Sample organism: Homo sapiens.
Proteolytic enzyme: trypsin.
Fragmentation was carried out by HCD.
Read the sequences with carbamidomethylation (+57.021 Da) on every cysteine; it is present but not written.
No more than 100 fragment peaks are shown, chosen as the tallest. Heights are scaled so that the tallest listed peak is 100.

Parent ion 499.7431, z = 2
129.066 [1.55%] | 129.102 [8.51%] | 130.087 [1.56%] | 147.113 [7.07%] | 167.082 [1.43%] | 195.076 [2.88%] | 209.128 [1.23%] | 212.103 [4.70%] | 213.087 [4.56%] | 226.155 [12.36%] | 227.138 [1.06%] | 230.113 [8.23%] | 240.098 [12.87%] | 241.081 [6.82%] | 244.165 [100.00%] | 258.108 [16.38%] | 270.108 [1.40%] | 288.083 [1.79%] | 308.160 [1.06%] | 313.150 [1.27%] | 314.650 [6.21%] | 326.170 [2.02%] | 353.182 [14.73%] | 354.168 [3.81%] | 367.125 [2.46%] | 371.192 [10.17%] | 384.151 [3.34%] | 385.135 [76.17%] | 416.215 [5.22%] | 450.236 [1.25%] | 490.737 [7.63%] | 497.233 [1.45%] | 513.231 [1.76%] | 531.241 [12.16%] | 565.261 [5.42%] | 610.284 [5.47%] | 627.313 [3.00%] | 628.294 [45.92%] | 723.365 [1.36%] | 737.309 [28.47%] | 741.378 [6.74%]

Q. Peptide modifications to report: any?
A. Yes, namely deamidation on N5.

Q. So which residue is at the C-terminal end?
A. K, lysine.

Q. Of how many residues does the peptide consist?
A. Residue count: 9.

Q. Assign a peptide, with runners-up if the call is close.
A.
1. QELPN(deam)GDPK: confident

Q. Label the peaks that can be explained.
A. {"147.113": "y1", "244.165": "y2", "416.215": "y4", "531.241": "y5", "628.294": "y6", "314.650": "y6(2+)", "741.378": "y7", "258.108": "b2", "371.192": "b3", "129.102": "y1-H2O", "130.087": "y1-NH3", "226.155": "y2-H2O", "227.138": "y2-NH3", "513.231": "y5-H2O", "610.284": "y6-H2O", "723.365": "y7-H2O", "240.098": "b2-H2O", "241.081": "b2-NH3", "353.182": "b3-H2O", "354.168": "b3-NH3", "450.236": "b4-H2O", "565.261": "b5-H2O", "737.309": "b7-H2O", "230.113": "a2", "490.737": "p-H2O(2+)", "213.087": "internal-PN(deam)", "270.108": "internal-PN(deam)G", "288.083": "internal-N(deam)GD", "326.170": "internal-LPN(deam)", "385.135": "internal-PN(deam)GD"}